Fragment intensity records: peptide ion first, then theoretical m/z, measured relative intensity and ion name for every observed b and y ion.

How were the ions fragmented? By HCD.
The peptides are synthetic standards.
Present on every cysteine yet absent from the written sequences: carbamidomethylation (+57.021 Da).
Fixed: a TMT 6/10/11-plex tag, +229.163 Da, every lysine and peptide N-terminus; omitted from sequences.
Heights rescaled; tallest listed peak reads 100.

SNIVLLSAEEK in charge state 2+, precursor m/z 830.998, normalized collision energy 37
(317.202, 21)(b1) (376.276, 58)(y1) (431.245, 62)(b2) (505.318, 38)(y2)
(544.329, 84)(b3) (634.361, 24)(y3) (643.398, 100)(b4) (705.398, 30)(y4)
(756.482, 80)(b5) (792.430, 71)(y5) (869.566, 42)(b6) (905.514, 49)(y6)
(956.598, 17)(b7) (1018.598, 54)(y7) (1027.635, 6)(b8) (1117.667, 35)(y8)
(1156.677, 13)(b9) (1230.751, 7)(y9) (1285.720, 9)(b10) (1344.794, 7)(y10)

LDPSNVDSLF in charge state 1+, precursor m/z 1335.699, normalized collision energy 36
(343.254, 16)(b1) (458.281, 100)(b2) (555.334, 2)(b3) (642.366, 5)(b4)
(756.409, 19)(b5) (855.477, 4)(b6) (970.504, 20)(b7) (1057.536, 7)(b8)
(1170.620, 1)(b9)

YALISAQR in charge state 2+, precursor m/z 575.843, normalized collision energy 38
(175.119, 100)(y1) (303.178, 9)(y2) (374.215, 8)(y3) (393.234, 41)(b1)
(461.247, 13)(y4) (464.271, 50)(b2) (574.331, 12)(y5) (577.355, 75)(b3)
(687.415, 9)(y6) (690.439, 28)(b4) (758.452, 22)(y7) (777.471, 21)(b5)
(848.508, 6)(b6) (976.567, 7)(b7)

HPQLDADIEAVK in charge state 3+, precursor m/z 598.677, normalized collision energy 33
(238.176, 2)(y2^2) (296.674, 16)(b3^2) (353.216, 10)(b4^2) (367.229, 31)(b1)
(376.276, 39)(y1) (410.729, 31)(b5^2) (446.248, 11)(b6^2) (475.344, 33)(y2)
(503.761, 100)(b7^2) (546.381, 41)(y3) (560.303, 6)(b8^2) (592.340, 8)(b3)
(624.825, 9)(b9^2) (660.343, 2)(b10^2) (675.424, 37)(y4) (705.424, 2)(b4)
(788.508, 5)(y5) (820.451, 5)(b5) (891.489, 3)(b6) (903.535, 4)(y6)
(974.572, 2)(y7) (1006.516, 20)(b7) (1089.599, 2)(y8) (1119.600, 2)(b8)

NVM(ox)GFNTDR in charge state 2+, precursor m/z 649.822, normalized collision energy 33
(175.119, 100)(y1) (290.146, 7)(y2) (344.213, 30)(b1) (391.194, 3)(y3)
(443.282, 26)(b2) (505.237, 6)(y4) (590.317, 11)(b3) (647.338, 6)(b4)
(652.305, 2)(y5) (709.326, 14)(y6) (794.407, 6)(b5) (856.362, 6)(y7)
(908.450, 4)(b6) (955.430, 3)(y8) (1009.497, 2)(b7) (1124.524, 14)(b8)

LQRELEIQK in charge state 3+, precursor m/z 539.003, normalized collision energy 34
(252.671, 8)(y2^2) (309.213, 10)(y3^2) (314.211, 22)(b3^2) (343.254, 14)(b1)
(376.276, 61)(y1) (378.732, 27)(b4^2) (435.274, 12)(b5^2) (471.313, 12)(b2)
(499.795, 94)(b6^2) (504.334, 100)(y2) (556.337, 25)(b7^2) (572.848, 4)(y7^2)
(617.418, 61)(y3) (620.367, 18)(b8^2) (636.877, 18)(y8^2) (746.461, 16)(y4)
(756.457, 2)(b4) (859.545, 8)(y5) (988.588, 4)(y6) (998.583, 6)(b6)
(1111.667, 2)(b7)

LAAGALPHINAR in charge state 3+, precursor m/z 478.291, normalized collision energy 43
(175.119, 17)(y1) (246.156, 5)(y2) (305.675, 29)(y5^2) (343.254, 23)(b1)
(354.201, 5)(y6^2) (360.199, 18)(y3) (414.291, 26)(b2) (473.283, 43)(y4)
(485.328, 28)(b3) (542.350, 100)(b4) (610.342, 23)(y5) (613.387, 52)(b5)
(707.395, 26)(y6) (726.471, 8)(b6)

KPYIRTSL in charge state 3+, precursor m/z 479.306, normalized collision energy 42
(132.102, 17)(y1) (219.134, 18)(y2) (294.218, 64)(b1^2) (320.182, 3)(y3)
(342.744, 5)(b2^2) (424.276, 100)(b3^2) (476.283, 11)(y4) (480.818, 33)(b4^2)
(587.428, 12)(b1) (589.367, 9)(y5) (752.430, 9)(y6) (847.544, 2)(b3)
(849.483, 57)(y7) (960.628, 2)(b4)

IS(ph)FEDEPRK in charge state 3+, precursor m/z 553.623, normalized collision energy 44
(266.692, 2)(y2^2) (315.218, 100)(y3^2) (343.254, 13)(b1) (376.276, 30)(y1)
(379.740, 19)(y4^2) (437.253, 8)(y5^2) (575.309, 4)(y7^2) (629.430, 3)(y3)

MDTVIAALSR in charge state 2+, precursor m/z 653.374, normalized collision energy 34
(175.119, 61)(y1) (262.151, 7)(y2) (361.211, 32)(b1) (375.235, 5)(y3)
(446.272, 9)(y4) (476.238, 100)(b2) (517.309, 13)(y5) (577.285, 23)(b3)
(630.393, 18)(y6) (676.354, 56)(b4) (729.462, 13)(y7) (789.438, 45)(b5)
(830.509, 82)(y8) (860.475, 48)(b6) (931.512, 62)(b7) (945.536, 38)(y9)
(1044.596, 19)(b8) (1131.628, 15)(b9)

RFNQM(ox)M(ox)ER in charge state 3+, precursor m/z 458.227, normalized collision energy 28
(175.119, 100)(y1) (193.639, 8)(b1^2) (267.173, 4)(b2^2) (304.162, 18)(y2)
(324.195, 15)(b3^2) (388.224, 17)(b4^2) (451.197, 16)(y3) (461.742, 17)(b5^2)
(533.340, 5)(b2) (535.260, 8)(b6^2) (599.781, 12)(b7^2) (647.383, 5)(b3)

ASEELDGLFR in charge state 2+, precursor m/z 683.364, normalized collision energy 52
(175.119, 100)(y1) (301.207, 42)(b1) (322.187, 15)(y2) (388.239, 30)(b2)
(435.271, 3)(y3) (492.293, 61)(y4) (517.282, 58)(b3) (607.320, 2)(y5)
(646.325, 77)(b4) (720.404, 5)(y6) (759.409, 8)(b5) (874.436, 19)(b6)
(931.457, 8)(b7)